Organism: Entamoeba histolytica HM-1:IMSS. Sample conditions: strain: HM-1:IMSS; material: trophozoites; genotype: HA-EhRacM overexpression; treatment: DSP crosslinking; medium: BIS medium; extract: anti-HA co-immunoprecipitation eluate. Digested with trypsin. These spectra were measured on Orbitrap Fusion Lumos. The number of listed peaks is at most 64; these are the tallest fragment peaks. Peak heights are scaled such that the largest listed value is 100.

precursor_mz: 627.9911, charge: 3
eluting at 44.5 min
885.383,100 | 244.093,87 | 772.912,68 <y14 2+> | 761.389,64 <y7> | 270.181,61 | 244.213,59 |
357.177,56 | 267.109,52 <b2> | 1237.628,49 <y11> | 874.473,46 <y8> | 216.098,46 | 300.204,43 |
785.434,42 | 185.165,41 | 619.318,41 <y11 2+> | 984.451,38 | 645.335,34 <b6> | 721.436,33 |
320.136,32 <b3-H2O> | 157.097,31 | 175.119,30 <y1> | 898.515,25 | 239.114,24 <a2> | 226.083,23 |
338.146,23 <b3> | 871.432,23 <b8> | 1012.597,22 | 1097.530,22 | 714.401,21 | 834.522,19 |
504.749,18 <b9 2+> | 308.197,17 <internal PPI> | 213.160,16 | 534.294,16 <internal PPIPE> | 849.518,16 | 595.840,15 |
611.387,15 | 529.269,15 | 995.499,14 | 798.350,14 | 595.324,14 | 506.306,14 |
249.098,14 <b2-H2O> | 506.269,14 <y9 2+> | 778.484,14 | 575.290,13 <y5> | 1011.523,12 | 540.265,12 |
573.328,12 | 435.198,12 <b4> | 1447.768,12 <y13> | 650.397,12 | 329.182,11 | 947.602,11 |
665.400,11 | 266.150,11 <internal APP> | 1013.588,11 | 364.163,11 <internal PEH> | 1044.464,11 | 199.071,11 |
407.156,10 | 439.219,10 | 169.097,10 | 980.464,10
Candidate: HEAPPIPEHLSVNASQR
Estimated confidence: high, 99%
PTMs: none
Molecular formula: C81H128N26O26
Calculated mass: 1880.9493 Da
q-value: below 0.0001
Protein's organism: Entamoeba histolytica
Stretches of unproven order: H1-E2, P5-I6, P7-E8, S11-V12, N13-Q16